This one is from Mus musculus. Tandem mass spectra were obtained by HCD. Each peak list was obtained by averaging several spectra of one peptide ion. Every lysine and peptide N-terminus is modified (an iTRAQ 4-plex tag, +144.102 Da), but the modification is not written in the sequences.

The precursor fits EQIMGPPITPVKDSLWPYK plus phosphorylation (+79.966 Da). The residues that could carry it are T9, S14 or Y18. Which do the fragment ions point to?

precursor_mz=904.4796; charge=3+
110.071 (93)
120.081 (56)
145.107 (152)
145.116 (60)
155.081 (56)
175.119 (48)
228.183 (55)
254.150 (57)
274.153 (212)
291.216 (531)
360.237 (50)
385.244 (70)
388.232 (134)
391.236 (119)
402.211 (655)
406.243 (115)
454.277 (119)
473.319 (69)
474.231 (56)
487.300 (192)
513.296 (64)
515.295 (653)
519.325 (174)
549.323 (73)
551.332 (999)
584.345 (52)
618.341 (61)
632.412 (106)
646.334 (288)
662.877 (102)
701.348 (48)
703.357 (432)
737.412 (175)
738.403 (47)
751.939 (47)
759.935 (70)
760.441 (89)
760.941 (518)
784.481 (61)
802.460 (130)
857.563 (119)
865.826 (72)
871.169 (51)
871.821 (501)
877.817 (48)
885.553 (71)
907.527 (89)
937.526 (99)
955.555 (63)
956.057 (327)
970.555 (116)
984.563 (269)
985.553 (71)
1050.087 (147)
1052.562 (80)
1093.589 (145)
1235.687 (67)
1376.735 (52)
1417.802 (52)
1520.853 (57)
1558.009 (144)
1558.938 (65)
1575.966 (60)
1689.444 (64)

The modification is on T9: EQIMGPPIT(ph)PVKDSLWPYK. The observation of y_8²⁺ at 662.877, y_10²⁺ at 760.941 and y_6 at 937.526 is consistent with T9 and inconsistent with S14. The assignment to T9 agrees with y_3 at 551.332, y_4 at 737.412 and y_10²⁺ at 760.941, while the assignment to Y18 does not.

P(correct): 99%
Marked peaks: {"intact tag": 145.107, "internal GP": 155.081, "b_1": 274.153, "y_1": 291.216, "internal KD-CO": 360.237, "internal KD": 388.232, "b_2": 402.211, "y_2": 454.277, "a_3": 487.300, "b_3": 515.295, "y_3": 551.332, "internal PVKD": 584.345, "a_4": 618.341, "b_4": 646.334, "y_8²⁺": 662.877, "b_5": 703.357, "y_4": 737.412, "y_10-H2O²⁺": 751.939, "y_10²⁺": 760.941, "y_11-H3PO4²⁺": 802.460, "prec-H3PO4³⁺": 871.821, "y_13-H3PO4²⁺": 907.527, "y_6": 937.526, "y_14-H3PO4²⁺": 956.057, "y_15-H3PO4²⁺": 984.563, "y_16-H3PO4²⁺": 1050.087, "y_7": 1052.562, "b_9-H3PO4": 1093.589}